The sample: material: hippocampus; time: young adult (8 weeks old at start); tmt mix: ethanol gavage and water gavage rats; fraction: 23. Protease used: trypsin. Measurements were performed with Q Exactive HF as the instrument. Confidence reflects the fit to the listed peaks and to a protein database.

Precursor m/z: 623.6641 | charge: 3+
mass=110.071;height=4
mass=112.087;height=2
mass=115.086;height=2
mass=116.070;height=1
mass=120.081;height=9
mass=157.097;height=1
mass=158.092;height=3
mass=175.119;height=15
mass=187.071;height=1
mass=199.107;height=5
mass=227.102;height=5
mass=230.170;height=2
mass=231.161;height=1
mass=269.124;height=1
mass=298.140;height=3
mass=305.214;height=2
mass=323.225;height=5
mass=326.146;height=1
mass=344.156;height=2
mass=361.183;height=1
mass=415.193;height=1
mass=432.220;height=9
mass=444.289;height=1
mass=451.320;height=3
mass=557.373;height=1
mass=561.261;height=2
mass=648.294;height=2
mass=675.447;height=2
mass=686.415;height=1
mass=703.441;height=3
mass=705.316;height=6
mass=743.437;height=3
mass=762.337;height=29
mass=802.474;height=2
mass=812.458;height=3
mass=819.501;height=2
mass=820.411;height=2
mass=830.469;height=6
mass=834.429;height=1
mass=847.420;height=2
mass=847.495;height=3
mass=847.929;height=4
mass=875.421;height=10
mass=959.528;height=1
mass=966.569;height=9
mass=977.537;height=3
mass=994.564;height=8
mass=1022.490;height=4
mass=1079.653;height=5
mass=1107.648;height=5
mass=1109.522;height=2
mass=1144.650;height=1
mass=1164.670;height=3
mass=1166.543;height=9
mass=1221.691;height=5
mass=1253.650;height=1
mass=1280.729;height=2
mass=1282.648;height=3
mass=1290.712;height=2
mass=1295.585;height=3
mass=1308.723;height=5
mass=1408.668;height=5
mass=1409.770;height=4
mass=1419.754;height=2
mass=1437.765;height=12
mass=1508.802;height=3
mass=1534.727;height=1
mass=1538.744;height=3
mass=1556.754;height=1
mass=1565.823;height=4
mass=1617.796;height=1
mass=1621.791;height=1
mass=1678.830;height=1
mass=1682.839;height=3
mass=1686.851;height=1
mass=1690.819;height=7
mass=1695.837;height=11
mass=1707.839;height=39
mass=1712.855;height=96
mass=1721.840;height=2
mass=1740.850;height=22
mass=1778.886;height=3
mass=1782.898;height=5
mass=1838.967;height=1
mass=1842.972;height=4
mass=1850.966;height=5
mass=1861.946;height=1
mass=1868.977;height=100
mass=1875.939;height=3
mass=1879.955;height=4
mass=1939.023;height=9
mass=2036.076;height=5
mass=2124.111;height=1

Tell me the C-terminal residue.
That is arginine (R).

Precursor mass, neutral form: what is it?
The calculation (m/z − 1.00728) × 3 returns 1867.970 Da.

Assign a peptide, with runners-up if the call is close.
{"[+304.2071]-RLEGSFLGGSEAGER": "99%"}

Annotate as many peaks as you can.
precursor at 1868.977 | y8 at 762.337 | y1 at 175.119 | b11 at 1437.765 | y9 at 875.421 | y4 at 432.220 | a6 at 966.569 | Imm-F at 120.081 | y12 at 1166.543 | b6 at 994.564 | y7 at 705.316 | b5-NH3 at 830.469 | b10 at 1308.723 | b7 at 1107.648 | y14 at 1408.668 | a7 at 1079.653 | b9 at 1221.691 | b14++ at 847.929 | y10 at 1022.490 | a11 at 1409.770 | b13 at 1565.823 | b3 at 703.441 | b12 at 1508.802 | y13 at 1295.585 | b6-NH3 at 977.537 | b8 at 1164.670 | b5 at 847.495 | y1-NH3 at 158.092 | b4-NH3 at 743.437 | b11-H2O at 1419.754 | y11 at 1109.522 | y3-NH3 at 344.156 | a5 at 819.501 | y6 at 648.294 | b10-H2O at 1290.712 | Imm-R-NH3 at 112.087 | a10 at 1280.729 | intact tag at 305.214 | y5 at 561.261 | a3 at 675.447 | b2-NH3 at 557.373 | y4-NH3 at 415.193 | b1++ at 231.161 | y3 at 361.183 | b3-NH3 at 686.415

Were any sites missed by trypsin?
1 missed, following R1.

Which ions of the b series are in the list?
b1, b3, b5, b6, b7, b8, b9, b10, b11, b12, b13 and b14.

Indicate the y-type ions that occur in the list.
y1, y3, y4, y5, y6, y7, y8, y9, y10, y11, y12, y13 and y14.